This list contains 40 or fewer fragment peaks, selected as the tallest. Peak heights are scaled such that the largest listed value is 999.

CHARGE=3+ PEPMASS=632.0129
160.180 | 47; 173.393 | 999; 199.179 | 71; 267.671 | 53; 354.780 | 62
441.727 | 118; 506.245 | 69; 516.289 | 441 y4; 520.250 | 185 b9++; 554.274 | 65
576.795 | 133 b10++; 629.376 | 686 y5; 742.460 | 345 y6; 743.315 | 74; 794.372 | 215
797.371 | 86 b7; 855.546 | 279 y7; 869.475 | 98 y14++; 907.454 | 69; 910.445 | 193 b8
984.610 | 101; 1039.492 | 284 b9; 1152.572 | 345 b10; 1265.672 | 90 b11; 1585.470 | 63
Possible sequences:
  GVLNHEM[Oxidation]LELILNQVR (confidence 0.90)
PTMs: oxidation on M7
Explained intensity: 61%
From protein: Acetophenone carboxylase delta subunit (apc4, A0A0D8FXP2)
Taxon: Ferrimicrobium acidiphilum

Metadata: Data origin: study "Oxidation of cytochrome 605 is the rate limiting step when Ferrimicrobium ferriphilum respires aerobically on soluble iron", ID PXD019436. Material from Ferrimicrobium acidiphilum DSM 19497 was analysed. Experimental condition: run type: fraction series; strain: DSM 19497; material: cells; fraction: basic reverse phase fraction 05. Protease for the digest: trypsin. Spectra were acquired by HCD fragmentation; the instrument was Orbitrap Fusion.